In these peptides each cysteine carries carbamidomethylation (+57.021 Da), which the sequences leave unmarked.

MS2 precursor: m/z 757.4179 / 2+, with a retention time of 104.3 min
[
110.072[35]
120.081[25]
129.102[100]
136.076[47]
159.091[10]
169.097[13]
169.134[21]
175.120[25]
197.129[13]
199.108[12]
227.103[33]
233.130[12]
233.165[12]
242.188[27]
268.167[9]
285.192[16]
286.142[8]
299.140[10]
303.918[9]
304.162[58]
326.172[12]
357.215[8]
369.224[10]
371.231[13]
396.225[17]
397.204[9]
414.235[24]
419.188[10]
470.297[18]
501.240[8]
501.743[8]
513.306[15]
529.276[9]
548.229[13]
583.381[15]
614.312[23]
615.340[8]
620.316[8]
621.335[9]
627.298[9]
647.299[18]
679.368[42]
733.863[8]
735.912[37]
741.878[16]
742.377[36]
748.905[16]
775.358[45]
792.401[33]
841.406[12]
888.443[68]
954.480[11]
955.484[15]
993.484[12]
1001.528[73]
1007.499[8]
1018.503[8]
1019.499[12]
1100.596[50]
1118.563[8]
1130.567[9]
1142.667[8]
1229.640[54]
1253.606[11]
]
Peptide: (carb)-LKEVLLQVEDER
Confidence: 75%
Alternatives: LK(carb)EVLLQVEDER, probability 10%
Protein: Myosin-11 (Myh11, O08638)
Organism: Mus musculus
What each peak is (best match):
a1 129.102
y8 1001.528
y7 888.443
y2 304.162
y10 1229.640
y9 1100.596
y6 775.358
y11 2+ 679.368
y1 175.120
b3 414.235
internal KEVL 470.297
y5 647.299
b3-H2O 396.225
b2 285.192
prec-NH3 2+ 748.905
b4 513.306
y4 548.229
y3 419.188
b3-NH3 397.204
b2-NH3 268.167
internal KEV 357.215

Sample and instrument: This sample is of Mus musculus origin. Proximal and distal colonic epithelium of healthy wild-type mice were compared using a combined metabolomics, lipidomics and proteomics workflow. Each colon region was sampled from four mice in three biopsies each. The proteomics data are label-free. Recorded for this sample: genotype: wild type; health: healthy. The peptides result from digestion with trypsin. Acquired on Q Exactive HF-X with HCD.